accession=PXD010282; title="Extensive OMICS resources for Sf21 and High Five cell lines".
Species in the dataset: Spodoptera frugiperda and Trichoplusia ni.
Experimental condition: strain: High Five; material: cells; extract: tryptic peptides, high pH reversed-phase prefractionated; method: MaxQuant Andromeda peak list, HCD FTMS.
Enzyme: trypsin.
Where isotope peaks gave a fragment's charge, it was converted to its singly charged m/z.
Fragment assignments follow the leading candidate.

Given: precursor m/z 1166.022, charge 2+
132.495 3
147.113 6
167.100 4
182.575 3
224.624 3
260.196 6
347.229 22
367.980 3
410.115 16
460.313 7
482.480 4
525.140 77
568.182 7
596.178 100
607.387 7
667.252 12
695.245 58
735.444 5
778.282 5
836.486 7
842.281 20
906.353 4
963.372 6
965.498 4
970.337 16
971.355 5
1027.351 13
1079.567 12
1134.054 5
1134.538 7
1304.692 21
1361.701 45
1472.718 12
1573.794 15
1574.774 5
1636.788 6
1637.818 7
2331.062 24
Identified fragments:
y1+ 147.113
y2+ 260.196
y3+ 347.229
b3+ 410.115
y4+ 460.313
b4+ 525.140
a5+ 568.182
b5+ 596.178
y5+ 607.387
a6+ 667.252
b6+ 695.245
y6+ 735.444
b7-CH4SO+ 778.282
y7+ 836.486
b7+ 842.281
b8+ 970.337
b9+ 1027.351
y9+ 1079.567
y11+ 1304.692
y12+ 1361.701
y13-NH3+ 1472.718
y14+ 1636.788
Peptide call: C[Pyro-carbamidomethyl]EHDAVM[Oxidation]QGPQNETQFLSIK
Certainty: 0.70
Measured neutral mass: 2330.029 Da